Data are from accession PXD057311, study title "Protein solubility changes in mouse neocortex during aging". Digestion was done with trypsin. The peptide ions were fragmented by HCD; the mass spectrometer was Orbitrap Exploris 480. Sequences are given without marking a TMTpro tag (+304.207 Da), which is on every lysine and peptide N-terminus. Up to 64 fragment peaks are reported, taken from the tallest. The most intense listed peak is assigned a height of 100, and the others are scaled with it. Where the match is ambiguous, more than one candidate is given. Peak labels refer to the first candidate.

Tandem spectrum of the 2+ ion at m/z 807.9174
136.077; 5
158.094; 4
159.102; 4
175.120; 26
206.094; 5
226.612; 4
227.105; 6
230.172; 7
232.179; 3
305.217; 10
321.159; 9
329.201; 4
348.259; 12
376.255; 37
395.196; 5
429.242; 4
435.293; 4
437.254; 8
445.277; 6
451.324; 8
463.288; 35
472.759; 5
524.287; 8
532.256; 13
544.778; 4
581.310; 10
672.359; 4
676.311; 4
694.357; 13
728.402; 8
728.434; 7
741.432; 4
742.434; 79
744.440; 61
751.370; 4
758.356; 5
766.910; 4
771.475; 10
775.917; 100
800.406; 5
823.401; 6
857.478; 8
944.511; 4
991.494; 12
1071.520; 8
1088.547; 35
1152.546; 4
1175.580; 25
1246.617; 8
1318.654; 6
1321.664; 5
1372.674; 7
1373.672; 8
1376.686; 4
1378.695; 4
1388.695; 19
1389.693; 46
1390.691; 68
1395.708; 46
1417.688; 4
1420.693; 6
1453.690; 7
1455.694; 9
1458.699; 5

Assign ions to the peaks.
775.917 → prec-CH4SO++
376.255 → b1
1088.547 → y10-CH4SO
463.288 → b2
175.120 → y1
1175.580 → y11-CH4SO
694.357 → y6-CH4SO
991.494 → y9-CH4SO
348.259 → a1
305.217 → whole tag
321.159 → y2-NH3
437.254 → y3
857.478 → b6
524.287 → y4
728.434 → b5
823.401 → y7-CH4SO
445.277 → b2-H2O
758.356 → y6
136.077 → immonium Y
395.196 → int PPAE
158.094 → y1-NH3
435.293 → a2
1152.546 → y10
944.511 → b7

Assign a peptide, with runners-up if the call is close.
{"ASPPAESM(ox)SVYR": "confident, 99%"}

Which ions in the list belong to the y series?
y1, y3, y4, y6 and y10.